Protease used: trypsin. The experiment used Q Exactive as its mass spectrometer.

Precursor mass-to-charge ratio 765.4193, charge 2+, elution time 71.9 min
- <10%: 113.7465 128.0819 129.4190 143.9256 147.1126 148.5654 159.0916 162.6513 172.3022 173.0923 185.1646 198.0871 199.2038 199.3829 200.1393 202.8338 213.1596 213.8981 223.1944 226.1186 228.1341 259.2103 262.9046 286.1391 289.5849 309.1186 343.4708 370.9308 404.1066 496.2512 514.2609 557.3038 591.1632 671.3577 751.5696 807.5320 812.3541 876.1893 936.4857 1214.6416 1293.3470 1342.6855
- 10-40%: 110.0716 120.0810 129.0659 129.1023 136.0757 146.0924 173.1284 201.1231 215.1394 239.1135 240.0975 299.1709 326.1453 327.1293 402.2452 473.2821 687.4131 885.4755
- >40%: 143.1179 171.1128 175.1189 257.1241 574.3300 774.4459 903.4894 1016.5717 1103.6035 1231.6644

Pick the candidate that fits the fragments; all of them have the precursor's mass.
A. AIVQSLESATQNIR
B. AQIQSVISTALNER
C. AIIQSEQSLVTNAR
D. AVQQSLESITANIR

Best fit: D
b and y ions that find a matching peak: 2 for A, 2 for B, 1 for C and 13 for D.

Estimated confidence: 0.99
Matched peaks: 143.1179 = a2, 171.1128 = b2, 173.0923 = int(TA), 173.1284 = int(SL-CO), 175.1189 = y1, 200.1393 = int(VQ-CO), 201.1231 = int(SL), 215.1394 = int(IT), 228.1341 = int(VQ), 257.1241 = int(QQ), 299.1709 = b3, 402.2452 = y3, 473.2821 = y4, 496.2512 = b5-H2O, 514.2609 = b5, 557.3038 = y5-NH3, 574.3300 = y5, 671.3577 = y12-H2O++, 687.4131 = y6, 774.4459 = y7, 885.4755 = y8-H2O, 903.4894 = y8, 1016.5717 = y9, 1103.6035 = y10, 1214.6416 = y11-NH3, 1231.6644 = y11, 1342.6855 = y12-NH3